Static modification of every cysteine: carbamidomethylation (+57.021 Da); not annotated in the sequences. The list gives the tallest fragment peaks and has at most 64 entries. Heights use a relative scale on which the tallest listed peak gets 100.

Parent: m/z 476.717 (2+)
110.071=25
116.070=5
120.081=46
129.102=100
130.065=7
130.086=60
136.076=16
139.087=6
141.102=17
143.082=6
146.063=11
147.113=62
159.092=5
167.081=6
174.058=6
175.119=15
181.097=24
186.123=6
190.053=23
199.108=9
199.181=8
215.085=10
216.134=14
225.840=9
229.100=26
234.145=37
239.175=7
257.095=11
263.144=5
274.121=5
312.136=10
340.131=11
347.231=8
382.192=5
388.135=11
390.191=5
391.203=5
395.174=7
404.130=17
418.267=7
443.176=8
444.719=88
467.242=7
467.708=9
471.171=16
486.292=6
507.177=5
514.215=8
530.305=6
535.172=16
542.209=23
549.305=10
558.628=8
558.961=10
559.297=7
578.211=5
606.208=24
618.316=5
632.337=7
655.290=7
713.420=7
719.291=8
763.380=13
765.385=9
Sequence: EEQ[Deamidated]M[Oxidation]ASIK, uncertain
Assignments: y1-H2O 129.10, y1-NH3 130.09, y1 147.11, y3 347.23, b3 388.14, y4 418.27, precursor-CH4SO++ 444.72, precursor-H2O++ 467.71, b4-CH4SO 471.17, a4 507.18, b4 535.17, b5-CH4SO 542.21, a5 578.21, b5 606.21

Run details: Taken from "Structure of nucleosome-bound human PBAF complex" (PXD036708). The sample comes from Homo sapiens. Sample details: strain: Expi293F; material: purified recombinant PBAF complex bound to acetylated nucleosome; treatment: DSS cross-linking with ADP-BeF3. Digested with trypsin. Mass spectrometer Q Exactive, fragmentation HCD.